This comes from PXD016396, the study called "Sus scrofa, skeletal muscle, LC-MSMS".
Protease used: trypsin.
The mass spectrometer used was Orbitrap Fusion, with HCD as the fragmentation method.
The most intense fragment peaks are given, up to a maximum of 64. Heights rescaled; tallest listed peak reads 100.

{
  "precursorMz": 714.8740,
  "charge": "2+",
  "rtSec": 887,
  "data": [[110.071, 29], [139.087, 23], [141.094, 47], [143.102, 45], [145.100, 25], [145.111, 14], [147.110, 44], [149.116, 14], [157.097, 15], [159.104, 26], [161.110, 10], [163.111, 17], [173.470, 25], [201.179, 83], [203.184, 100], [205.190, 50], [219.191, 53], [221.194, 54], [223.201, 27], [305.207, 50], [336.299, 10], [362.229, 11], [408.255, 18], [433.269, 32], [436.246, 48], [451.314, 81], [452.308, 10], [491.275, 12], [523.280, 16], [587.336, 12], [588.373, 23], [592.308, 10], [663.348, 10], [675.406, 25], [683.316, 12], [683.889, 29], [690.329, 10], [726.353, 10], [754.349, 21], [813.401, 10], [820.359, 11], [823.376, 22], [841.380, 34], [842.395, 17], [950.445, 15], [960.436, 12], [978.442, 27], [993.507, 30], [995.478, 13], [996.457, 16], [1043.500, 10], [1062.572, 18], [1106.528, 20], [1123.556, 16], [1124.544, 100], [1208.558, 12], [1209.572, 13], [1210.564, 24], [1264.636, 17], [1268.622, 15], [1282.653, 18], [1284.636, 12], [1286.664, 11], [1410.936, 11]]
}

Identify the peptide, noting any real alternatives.
  (itraq8)-MSC(cam)ASHK(itraq8) (prob. 99%)

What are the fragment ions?
451.31 [y1], 436.25 [b1], 841.38 [b5], 993.51 [y6], 110.07 [Imm-H], 978.44 [b6], 675.41 [y3], 588.37 [y2], 823.38 [b5-H2O], 754.35 [b4], 408.26 [a1], 523.28 [b2], 950.45 [a6], 683.32 [b3], 960.44 [b6-H2O], 726.35 [a4]